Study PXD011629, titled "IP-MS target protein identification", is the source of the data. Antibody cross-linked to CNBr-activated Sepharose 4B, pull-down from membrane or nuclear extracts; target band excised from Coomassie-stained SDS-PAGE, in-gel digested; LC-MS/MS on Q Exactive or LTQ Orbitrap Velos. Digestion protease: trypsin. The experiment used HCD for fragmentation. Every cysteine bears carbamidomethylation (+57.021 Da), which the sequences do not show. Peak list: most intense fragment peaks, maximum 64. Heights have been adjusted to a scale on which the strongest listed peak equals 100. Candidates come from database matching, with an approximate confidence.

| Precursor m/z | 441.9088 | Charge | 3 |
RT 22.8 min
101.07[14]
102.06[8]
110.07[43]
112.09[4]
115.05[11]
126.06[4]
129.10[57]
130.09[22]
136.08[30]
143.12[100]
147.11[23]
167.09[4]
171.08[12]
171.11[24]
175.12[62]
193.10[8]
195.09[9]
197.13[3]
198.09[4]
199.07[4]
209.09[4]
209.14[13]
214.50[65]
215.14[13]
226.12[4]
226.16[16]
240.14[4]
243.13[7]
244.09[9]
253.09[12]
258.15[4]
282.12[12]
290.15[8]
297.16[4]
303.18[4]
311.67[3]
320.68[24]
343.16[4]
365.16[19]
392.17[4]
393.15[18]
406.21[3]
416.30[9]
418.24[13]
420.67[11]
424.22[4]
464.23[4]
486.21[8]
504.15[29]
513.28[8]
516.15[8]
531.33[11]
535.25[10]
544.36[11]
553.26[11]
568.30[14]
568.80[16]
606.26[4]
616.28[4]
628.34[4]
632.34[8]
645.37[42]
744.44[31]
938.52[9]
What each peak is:
* 175.12 = y1 +R
* 290.15 = y2 +D
* 418.24 = y3 +K
* 531.33 = y4 +L
* 645.37 = y5 +N
* 744.44 = y6 +V
* 938.52 = y8 +GH
* 513.28 = y9^2 +S
* 171.11 = b2 +AV
* 628.34 = y5-NH3
* 568.30 = y10-H2O^2
* 568.80 = y10-NH3^2
* 143.12 = a2
* 282.12 = internal SGH
* 101.07 = immonium Q
* 110.07 = immonium H
* 112.09 = immonium R-NH3
Suggested sequence: AVQSGHVNLKDR (prob. 0.99)
Modified residues: none
Elemental formula: C55H94N20O18
Calculated monoisotopic mass: 1322.7055 Da
Matched intensity: 43%
Source protein: Transcription initiation factor TFIID subunit 7 (TAF7, Q15545)
Taxon: Homo sapiens
Observed mass: 1322.705 Da
Stretches of unproven order: A1-V2, G5-H6